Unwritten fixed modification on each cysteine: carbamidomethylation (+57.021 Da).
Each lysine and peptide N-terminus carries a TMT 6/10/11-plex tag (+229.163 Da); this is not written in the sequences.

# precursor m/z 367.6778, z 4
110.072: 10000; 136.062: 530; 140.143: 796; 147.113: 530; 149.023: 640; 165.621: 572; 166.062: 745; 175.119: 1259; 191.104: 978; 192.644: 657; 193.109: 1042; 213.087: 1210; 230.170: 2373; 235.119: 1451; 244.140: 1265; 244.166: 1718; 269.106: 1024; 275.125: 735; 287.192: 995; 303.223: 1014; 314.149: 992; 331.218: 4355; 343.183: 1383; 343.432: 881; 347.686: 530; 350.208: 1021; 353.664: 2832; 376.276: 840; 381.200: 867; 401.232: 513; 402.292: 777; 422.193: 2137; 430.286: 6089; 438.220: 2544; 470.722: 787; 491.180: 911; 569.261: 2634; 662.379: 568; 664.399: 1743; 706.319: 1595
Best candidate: TVPHHMGHS(ph)R
Confidence: firm, 99%
Lower-ranked matches: none
PTMs: phosphorylation on S9; Chemical formula: C56[13C]4H96N20[15N]O18PS; Intensity explained: 77%; Protein: Selenocysteine insertion sequence-binding protein 2-like (Secisbp2l, Q6A098); Protein's organism: Mus musculus; Measured neutral mass: 1466.682 Da
Ions assigned:
ion	m/z
Imm-H	110.072
y1	175.119
y3-98^2+	191.104
intact tag	230.170
PH internal	235.119
y2-98	244.140
HM internal	269.106
HH internal	275.125
a1	303.223
b1	331.218
precursor-98^4+	343.183
precursor-98^4+ iso1	343.432
y6-98^2+	353.664
y3-98	381.200
b5^2+	401.232
a2	402.292
y7-98^2+	422.193
b2	430.286
y4-98	438.220
y8-98^2+	470.722
y5-98	569.261
b4	664.399
y6-98	706.319

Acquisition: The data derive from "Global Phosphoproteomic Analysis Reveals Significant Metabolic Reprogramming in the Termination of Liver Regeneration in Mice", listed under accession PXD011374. Organism of origin: Mus musculus. Sample details: material: liver; extract: phosphopeptides (IMAC enrichment). Proteins were digested with trypsin. Mass spectrometer: Q Exactive Plus. Fragmentation method: HCD.